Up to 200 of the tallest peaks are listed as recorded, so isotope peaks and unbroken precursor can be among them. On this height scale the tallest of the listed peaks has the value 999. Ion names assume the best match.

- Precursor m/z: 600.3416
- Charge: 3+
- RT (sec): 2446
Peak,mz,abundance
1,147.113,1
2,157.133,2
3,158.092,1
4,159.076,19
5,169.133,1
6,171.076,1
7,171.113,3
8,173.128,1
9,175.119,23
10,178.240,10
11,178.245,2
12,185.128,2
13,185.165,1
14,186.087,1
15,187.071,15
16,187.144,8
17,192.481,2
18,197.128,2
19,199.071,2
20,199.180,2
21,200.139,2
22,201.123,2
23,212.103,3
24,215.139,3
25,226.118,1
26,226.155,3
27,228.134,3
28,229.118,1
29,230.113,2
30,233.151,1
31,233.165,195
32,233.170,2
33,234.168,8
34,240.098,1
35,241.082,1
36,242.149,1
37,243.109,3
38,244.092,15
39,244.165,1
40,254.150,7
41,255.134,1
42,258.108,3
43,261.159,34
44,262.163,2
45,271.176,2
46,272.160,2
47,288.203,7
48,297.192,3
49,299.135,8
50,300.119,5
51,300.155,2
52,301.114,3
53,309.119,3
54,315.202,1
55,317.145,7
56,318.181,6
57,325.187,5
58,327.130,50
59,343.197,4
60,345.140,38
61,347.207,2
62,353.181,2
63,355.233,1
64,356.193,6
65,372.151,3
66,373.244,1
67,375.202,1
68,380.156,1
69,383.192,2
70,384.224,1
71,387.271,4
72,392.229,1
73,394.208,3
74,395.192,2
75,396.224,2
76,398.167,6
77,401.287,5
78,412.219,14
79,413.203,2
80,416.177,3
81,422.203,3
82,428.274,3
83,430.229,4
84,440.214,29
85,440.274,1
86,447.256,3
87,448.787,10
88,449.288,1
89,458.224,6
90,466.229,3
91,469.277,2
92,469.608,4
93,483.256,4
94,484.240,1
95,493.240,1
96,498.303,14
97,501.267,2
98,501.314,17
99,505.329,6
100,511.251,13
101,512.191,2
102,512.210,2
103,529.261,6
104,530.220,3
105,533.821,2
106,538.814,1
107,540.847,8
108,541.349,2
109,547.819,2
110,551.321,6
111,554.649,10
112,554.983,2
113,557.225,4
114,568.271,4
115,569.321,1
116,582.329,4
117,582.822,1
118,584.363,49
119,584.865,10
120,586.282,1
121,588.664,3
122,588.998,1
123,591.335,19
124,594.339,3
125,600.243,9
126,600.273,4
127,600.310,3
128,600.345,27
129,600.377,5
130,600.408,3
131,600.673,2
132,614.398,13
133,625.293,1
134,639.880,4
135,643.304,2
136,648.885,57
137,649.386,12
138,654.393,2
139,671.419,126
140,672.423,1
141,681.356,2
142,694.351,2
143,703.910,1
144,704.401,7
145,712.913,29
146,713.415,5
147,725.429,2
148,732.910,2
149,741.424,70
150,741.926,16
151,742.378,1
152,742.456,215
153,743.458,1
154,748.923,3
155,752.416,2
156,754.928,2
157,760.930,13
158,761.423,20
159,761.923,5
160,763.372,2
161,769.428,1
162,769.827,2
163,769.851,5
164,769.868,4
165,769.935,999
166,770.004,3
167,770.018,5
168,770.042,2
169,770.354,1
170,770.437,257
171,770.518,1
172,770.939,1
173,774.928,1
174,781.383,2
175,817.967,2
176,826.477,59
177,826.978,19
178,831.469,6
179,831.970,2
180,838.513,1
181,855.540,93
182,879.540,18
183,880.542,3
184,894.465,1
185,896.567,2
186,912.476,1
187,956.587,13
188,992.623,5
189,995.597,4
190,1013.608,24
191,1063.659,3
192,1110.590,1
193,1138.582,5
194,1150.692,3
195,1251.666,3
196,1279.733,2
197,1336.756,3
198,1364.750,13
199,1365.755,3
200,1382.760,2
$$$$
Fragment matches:
157.133,AL-CO internal
158.092,y1-NH3
159.076,SA internal
171.113,IG internal
175.119,y1
185.128,AL internal
186.087,GQ internal
228.134,IGG internal
230.113,QE-CO internal
233.165,a2
234.168,a2 M+1
240.098,QE-H2O internal
243.109,GGQ internal
254.150,SAL-H2O internal
258.108,QE internal
261.159,b2
262.163,b2 M+1
271.176,y2-NH3
272.160,SAL internal
288.203,y2
318.181,b3
327.130,QES-H2O internal
345.140,QES internal
347.207,a4
356.193,IGGQ internal
372.151,GGQE internal
375.202,b4
401.287,y3
416.177,QESA internal
440.274,y7-NH3(2+)
448.787,y7(2+)
449.288,y7(2+) M+1
505.329,y8(2+)
540.847,y9(2+)
541.349,y9(2+) M+1
551.321,y15(3+)
584.363,y10(2+)
584.865,y10(2+) M+1
594.339,parent-H2O(3+)
600.345,parent(3+)
639.880,y11-H2O(2+)
648.885,y11(2+)
649.386,y11(2+) M+1
703.910,y12-H2O(2+)
704.401,y12-NH3(2+)
712.913,y12(2+)
713.415,y12(2+) M+1
732.910,y13-NH3(2+)
741.424,y13(2+)
741.926,y13(2+) M+1
760.930,y14-H2O(2+)
761.423,y14-NH3(2+)
761.923,y14-NH3(2+) M+1
769.935,y14(2+)
817.967,y15-NH3(2+)
826.477,y15(2+)
826.978,y15(2+) M+1
879.540,y7-NH3
880.542,y7-NH3 M+1
896.567,y7
992.623,y8-NH3
1063.659,y9-NH3
1150.692,y10-NH3
1279.733,y11-NH3
Best hit: FIGGQESALPLREIIR, high, 99%
PTMs: none; Monoisotopic mass: 1798.0101 Da; Error: -4.0 ppm; Matched intensity: 61%; Bond coverage: 12 of 15; Source protein: 2-oxoglutarate dehydrogenase complex component E1 (OGDH, Q02218); Measured neutral mass: 1798.003 Da; Residues the ladder does not order: P10-E13

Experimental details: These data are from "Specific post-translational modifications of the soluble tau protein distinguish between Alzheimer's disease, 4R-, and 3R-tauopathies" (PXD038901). The specimen is from Homo sapiens. Recorded for this sample: material: post mortem brain cortex. enzyme=trypsin. Acquisition details: instrument Orbitrap Fusion Lumos, fragmentation HCD.